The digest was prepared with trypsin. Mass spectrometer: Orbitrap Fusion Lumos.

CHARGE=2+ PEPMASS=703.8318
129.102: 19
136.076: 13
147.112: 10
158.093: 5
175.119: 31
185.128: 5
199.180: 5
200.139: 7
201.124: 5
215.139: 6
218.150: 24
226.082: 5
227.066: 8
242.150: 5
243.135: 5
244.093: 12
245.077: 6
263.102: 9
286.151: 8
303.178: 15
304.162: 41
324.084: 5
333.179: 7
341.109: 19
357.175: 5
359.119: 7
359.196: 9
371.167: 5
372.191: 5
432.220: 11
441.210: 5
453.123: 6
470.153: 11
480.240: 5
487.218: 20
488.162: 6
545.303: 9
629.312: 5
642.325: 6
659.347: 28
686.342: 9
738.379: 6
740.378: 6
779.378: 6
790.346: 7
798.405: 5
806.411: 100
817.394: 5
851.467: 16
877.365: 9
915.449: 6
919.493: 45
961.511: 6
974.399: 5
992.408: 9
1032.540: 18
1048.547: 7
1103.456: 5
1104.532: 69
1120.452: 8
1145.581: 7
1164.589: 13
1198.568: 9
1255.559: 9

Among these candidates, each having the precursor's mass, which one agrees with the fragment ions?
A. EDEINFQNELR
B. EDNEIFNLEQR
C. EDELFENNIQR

B

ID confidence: 0.99
Matched peaks: 806.411 y6 | 919.493 y7 | 175.119 y1 | 659.347 y5 | 341.109 b3-H2O | 303.178 y2 | 244.093 internal-NE | 432.220 y3 | 470.153 b4-H2O | 545.303 y4 | 286.151 y2-NH3 | 227.066 b2-H2O | 359.119 b3 | 1048.547 y8 | 215.139 internal-EI-CO | 488.162 b4 | 245.077 b2 | 642.325 y5-NH3 | 226.082 internal-NE-H2O | 243.135 internal-EI | 357.175 internal-NEI | 158.093 y1-NH3